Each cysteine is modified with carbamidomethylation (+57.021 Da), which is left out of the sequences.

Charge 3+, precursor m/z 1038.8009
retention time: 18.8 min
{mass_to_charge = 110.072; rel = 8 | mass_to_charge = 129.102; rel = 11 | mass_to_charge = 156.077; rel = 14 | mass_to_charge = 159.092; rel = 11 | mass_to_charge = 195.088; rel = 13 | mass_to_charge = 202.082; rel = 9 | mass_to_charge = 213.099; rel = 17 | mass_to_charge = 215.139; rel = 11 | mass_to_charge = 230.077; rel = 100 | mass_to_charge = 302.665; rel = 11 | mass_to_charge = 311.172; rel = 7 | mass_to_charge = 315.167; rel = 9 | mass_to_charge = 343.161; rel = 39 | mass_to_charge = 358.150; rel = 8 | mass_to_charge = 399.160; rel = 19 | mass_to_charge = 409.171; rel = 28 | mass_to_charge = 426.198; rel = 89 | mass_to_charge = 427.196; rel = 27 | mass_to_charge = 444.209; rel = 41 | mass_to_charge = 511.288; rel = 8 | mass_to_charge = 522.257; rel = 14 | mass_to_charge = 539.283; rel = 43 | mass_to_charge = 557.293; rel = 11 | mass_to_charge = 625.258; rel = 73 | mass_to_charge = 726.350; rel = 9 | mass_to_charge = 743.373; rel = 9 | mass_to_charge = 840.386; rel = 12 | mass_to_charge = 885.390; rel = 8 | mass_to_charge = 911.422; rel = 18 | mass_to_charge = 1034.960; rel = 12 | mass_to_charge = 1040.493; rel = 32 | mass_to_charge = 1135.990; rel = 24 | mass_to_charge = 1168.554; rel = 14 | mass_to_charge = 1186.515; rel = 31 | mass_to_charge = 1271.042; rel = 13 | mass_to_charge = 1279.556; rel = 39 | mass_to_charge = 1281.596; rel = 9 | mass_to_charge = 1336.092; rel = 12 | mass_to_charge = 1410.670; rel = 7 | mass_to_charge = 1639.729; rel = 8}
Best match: DNLTLWTSDNADEGGDEIKEASKPEGEGH
Confidence: high
Next best: none in contention
Calculated mass: 3113.3698 Da
Mass error: +3.6 ppm
Share of listed intensity explained: 81%
Measured neutral mass: 3113.381 Da
Assignments: [(110.07, "immonium H"), (156.08, "y1"), (159.09, "immonium W"), (195.09, "y2-H2O"), (202.08, "a2"), (213.10, "y2"), (215.14, "int. LT"), (230.08, "b2"), (315.17, "a3"), (343.16, "b3"), (399.16, "y4"), (426.20, "b4-H2O"), (444.21, "b4"), (539.28, "b5-H2O"), (557.29, "b5"), (625.26, "y6"), (726.35, "b6-NH3"), (743.37, "b6"), (840.39, "y8"), (911.42, "y9"), (1034.96, "y20^2+"), (1135.99, "y22^2+"), (1168.55, "y11"), (1186.52, "y23^2+"), (1271.04, "y24-NH3^2+"), (1279.56, "y24^2+"), (1336.09, "y25^2+"), (1410.67, "y13")]

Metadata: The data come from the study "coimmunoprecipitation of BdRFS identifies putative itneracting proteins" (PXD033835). The sample was prepared from Brachypodium distachyon. The sample: material: leaf; health: healthy; extract: co-immunoprecipitation eluate, in-gel trypsin digest. Digestion enzyme: trypsin. Acquisition details: instrument Q Exactive HF, fragmentation HCD.